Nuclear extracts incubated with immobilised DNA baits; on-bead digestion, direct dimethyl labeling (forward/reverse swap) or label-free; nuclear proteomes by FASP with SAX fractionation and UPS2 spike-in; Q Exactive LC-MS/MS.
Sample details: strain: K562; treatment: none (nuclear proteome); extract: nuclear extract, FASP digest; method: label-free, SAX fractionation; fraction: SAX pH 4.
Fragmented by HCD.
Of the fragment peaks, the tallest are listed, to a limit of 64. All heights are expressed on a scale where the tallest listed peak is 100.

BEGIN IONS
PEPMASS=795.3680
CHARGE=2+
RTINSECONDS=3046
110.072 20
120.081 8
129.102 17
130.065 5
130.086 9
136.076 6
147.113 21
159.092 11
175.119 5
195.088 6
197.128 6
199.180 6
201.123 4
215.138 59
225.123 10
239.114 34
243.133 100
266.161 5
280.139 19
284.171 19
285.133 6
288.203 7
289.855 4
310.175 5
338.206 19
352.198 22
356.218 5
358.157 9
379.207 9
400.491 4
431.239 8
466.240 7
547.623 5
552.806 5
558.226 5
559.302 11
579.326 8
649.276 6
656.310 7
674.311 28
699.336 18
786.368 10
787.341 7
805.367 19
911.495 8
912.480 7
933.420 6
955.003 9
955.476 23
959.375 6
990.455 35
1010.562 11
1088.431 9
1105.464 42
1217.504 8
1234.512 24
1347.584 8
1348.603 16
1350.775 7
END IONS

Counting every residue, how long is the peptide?
13 residues long.

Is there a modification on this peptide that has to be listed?
No, none to report.

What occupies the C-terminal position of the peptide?
Lysine [K].

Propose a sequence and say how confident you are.
ELLEDGQMDQFHK
Confidence in the match: 99%

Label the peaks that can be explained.
110.072 (imm. H), 120.081 (imm. F), 129.102 (y1-H2O), 130.086 (y1-NH3), 147.113 (y1), 215.138 (a2), 225.123 (b2-H2O), 243.133 (b2), 266.161 (y2-H2O), 284.171 (y2), 285.133 (int. FH), 338.206 (b3-H2O), 356.218 (b3), 431.239 (y3), 559.302 (y4), 656.310 (y5-H2O), 674.311 (y11^2), 786.368 (p-H2O^2), 787.341 (y6-H2O), 805.367 (y6), 933.420 (y7), 990.455 (y8), 1088.431 (y9-NH3), 1105.464 (y9), 1217.504 (y10-NH3), 1234.512 (y10), 1347.584 (y11)

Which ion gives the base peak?
Peak at m/z 243.133, assigned b2: the first 2 residues (EL), charge 1+.

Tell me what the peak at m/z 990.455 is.
The peak at m/z 990.455 is assigned to y8, which represents the last 8 residues (GQMDQFHK), charge 1+.

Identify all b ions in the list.
b2 and b3.

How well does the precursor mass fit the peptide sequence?
Error in ppm: +1.4 (calculated m/z 795.3669).